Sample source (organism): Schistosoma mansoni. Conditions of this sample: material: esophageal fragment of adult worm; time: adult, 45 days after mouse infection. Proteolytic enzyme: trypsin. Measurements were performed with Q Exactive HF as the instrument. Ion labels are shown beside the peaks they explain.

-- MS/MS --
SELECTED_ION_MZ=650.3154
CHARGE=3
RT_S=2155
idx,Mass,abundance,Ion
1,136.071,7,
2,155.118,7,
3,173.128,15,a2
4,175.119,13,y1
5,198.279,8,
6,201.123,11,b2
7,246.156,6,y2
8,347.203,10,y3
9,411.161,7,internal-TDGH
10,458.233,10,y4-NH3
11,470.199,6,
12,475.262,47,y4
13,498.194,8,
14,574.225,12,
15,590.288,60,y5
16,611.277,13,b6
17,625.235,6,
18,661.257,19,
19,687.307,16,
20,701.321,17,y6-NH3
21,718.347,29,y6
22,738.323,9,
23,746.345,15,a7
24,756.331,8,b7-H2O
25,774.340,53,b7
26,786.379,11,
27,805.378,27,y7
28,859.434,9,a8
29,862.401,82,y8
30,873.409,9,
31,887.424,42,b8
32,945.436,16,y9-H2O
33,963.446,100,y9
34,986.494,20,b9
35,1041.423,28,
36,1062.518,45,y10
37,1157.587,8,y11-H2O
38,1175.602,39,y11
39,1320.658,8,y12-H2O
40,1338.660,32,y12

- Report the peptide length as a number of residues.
  It contains 18 residues.

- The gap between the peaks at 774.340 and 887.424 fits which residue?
  Gap of 113.084 observed, consistent with residue mass 113.084 for leucine or isoleucine (L/I).

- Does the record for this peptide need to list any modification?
  None.

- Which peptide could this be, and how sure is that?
  1) LSTDGHYLVTGSQDQTAR (confidence 0.99)